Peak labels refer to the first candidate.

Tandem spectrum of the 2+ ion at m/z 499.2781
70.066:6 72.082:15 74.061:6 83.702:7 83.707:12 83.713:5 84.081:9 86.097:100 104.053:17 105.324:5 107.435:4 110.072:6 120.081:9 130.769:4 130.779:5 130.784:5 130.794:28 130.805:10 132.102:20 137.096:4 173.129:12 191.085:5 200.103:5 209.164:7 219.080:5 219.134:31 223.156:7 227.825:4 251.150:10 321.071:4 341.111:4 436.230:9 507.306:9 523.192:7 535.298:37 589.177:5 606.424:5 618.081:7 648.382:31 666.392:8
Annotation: 132.102 (y1 +I), 219.134 (y2 +S), 251.150 (b2 +HI), 436.230 (b4 +GQ), 535.298 (b5 +V), 648.382 (b6 +I), 223.156 (a2), 507.306 (a5), 191.085 (int. MS-CO), 219.080 (int. MS), 72.082 (V immonium), 86.097 (L/I immonium), 104.053 (M immonium), 110.072 (H immonium)
Possible peptides:
#1 HIGQVIMSI - secure
Modified residues: none
Bonds covered: 6 of 8
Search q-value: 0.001
Order taken from the database: H1-I2, G3-Q4

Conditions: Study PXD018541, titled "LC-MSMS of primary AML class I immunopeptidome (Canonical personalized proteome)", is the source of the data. Organism: Homo sapiens. Conditions of this sample: material: leukemic blasts; clinical group: acute myeloid leukemia; extract: MHC class I peptides. The peptides under study were measured in the absence of a protease digestion step. Measured on Q Exactive HF.